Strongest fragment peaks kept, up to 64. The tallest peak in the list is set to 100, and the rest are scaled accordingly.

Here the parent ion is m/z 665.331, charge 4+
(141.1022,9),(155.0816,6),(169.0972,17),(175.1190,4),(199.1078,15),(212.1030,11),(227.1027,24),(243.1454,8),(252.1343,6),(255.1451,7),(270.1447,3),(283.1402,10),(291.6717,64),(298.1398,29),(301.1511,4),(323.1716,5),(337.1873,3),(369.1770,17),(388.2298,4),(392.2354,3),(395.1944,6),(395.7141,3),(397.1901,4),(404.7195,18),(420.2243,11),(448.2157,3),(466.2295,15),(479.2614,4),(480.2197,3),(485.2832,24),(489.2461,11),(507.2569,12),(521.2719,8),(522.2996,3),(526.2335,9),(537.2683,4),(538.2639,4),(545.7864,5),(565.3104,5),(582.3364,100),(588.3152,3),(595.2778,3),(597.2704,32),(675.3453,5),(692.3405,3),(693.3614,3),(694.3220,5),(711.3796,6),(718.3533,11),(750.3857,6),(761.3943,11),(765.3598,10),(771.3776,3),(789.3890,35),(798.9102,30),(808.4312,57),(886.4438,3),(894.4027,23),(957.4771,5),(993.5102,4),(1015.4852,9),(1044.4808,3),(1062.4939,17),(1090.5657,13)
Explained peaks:
141.1022: a2
155.0816: int. PG
169.0972: b2
175.1190: y1
199.1078: int. EP-CO
212.1030: int. PGG
227.1027: int. EP
243.1454: y5^2+
252.1343: int. PPG
270.1447: a3
283.1402: int. PGGA
291.6717: y6^2+
298.1398: b3
323.1716: int. APPG
337.1873: int. PPAA
369.1770: b4
388.2298: y4
395.1944: int. PAEP
395.7141: y8-H2O^2+
397.1901: int. APMP
404.7195: y8^2+
420.2243: int. PAPPG
448.2157: b5-H2O
466.2295: b5
485.2832: y5
507.2569: int. PPGPAS
526.2335: int. PMPAE
537.2683: y12-NH3^2+
545.7864: y12^2+
565.3104: y6-NH3
582.3364: y6
597.2704: b6
693.3614: y7-H2O
694.3220: b7
711.3796: y7
750.3857: y17^2+
765.3598: b8
798.9102: y18^2+
808.4312: y8
894.4027: b9
993.5102: y11
1044.4808: b11-H2O
1062.4939: b11
1090.5657: y12
Proposed peptide: PAEAPMPAEPAPPGPASPGGAPEPPAAAR, high, 99%
Formula: C117H180N32O37S
Calculated monoisotopic mass: 2657.2908 Da
Share of listed intensity explained: 83%
Bonds covered: 18 of 28
Source protein: Cadherin-related family member 5 (CDHR5, Q9HBB8)
Protein positions: 738-766
Protein's organism: Homo sapiens

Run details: Material from Homo sapiens was analysed. Protease: trypsin. Fragmentation was carried out by HCD.